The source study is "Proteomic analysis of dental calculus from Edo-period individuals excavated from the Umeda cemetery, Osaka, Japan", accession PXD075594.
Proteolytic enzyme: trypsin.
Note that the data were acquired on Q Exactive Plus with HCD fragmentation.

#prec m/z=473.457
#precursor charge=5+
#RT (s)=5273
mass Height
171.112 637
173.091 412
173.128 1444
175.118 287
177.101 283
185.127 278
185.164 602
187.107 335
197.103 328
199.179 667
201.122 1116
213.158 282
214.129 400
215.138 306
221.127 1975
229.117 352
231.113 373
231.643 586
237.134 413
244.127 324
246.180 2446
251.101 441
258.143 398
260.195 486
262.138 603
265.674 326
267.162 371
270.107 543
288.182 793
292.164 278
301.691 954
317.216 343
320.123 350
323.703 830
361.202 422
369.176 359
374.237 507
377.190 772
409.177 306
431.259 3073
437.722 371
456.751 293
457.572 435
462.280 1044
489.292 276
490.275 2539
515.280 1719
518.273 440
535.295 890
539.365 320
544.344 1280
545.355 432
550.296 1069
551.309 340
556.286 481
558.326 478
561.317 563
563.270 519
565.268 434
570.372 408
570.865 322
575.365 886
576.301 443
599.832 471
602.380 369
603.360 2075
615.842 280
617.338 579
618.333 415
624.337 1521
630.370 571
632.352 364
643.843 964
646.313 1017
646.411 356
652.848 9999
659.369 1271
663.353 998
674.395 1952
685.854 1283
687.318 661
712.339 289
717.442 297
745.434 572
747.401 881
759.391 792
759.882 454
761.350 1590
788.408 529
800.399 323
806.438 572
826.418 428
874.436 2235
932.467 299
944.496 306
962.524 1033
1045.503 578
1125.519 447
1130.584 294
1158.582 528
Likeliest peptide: GRYLLAATFGN[Deamidated]VHGVYKPGN[Deamidated]VK
Reliability: 98%
Chemical formula: C109H167N29O30
Intensity explained: 29%
Bond coverage: 15 of 21
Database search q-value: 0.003
Neutral mass: 2362.249 Da
Order not shown by the fragments: G1-R2, G10-N11, G14-V15, Y16-K17, P18-G19, V21-K22
What each peak is:
  246.180 y2
  361.202 y3
  515.280 y5
  258.143 y5++
  806.438 y7
  962.524 y9
  550.296 y10++
  599.832 y11++
  685.854 y13++
  457.572 y13+++
  759.391 y14++
  214.129 b2
  377.190 b3
  490.275 b4
  603.360 b5
  674.395 b6
  745.434 b7
  197.103 b2-NH3
  462.280 a4
  575.365 a5
  717.442 a7
  244.127 int(AAT)
  270.107 int(PGN[Deamidated])
  320.123 int(FGN[Deamidated])
  369.176 int(PGN[Deamidated]V)